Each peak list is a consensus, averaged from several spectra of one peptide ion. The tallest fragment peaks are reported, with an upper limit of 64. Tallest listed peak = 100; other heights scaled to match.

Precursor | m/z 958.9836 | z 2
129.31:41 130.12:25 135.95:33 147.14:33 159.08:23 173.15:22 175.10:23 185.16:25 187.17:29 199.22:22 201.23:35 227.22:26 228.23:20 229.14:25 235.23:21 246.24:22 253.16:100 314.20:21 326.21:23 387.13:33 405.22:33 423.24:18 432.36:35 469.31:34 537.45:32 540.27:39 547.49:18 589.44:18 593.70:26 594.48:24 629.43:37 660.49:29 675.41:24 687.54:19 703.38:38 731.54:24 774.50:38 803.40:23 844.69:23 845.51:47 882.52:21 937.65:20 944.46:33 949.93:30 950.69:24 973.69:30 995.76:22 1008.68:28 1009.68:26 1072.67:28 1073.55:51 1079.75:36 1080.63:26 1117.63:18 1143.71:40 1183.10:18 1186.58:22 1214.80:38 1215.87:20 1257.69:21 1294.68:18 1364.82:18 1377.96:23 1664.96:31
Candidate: HDTDAYAAVELALDSVVK, 99%
Theoretical neutral mass: 1915.9527 Da
Matched intensity: 52%
Residues whose order the peaks leave open: H1-D2, T3-D4, S15-V16
Marked peaks: 147.14 (y1), 235.23 (b2-H2O), 246.24 (y2), 253.16 (b2), 326.21 (a3), 432.36 (y4), 469.31 (b4), 540.27 (b5), 547.49 (y5), 629.43 (b12²⁺), 660.49 (y6), 675.41 (a6), 703.38 (b6), 731.54 (y7), 774.50 (b7), 844.69 (y8), 845.51 (b8), 944.46 (b9), 949.93 (precursor-H2O²⁺), 973.69 (y9), 1072.67 (y10), 1073.55 (b10), 1143.71 (y11), 1186.58 (b11), 1214.80 (y12), 1215.87 (y12 isotope), 1257.69 (b12), 1377.96 (y13), 1664.96 (y16)

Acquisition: Source organism: Zea mays. Fragment ions were generated by HCD. Fragment m/z values are accurate only to about 0.5.